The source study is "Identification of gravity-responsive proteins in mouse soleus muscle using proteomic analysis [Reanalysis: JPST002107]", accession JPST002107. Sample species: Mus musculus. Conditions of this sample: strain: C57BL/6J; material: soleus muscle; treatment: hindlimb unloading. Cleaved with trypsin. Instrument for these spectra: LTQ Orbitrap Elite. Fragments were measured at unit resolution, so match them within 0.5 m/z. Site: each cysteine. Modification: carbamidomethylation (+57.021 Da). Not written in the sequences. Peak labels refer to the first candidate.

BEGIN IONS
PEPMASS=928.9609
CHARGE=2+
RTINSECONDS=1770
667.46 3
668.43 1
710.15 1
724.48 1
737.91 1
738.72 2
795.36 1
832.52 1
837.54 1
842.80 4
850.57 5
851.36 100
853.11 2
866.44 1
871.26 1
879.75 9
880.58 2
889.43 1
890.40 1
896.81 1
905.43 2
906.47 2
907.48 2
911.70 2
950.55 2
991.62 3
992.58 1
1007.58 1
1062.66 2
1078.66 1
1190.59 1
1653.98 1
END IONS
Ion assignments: no assignments
Suggested sequence: none found
Precursor neutral mass: 1855.907 Da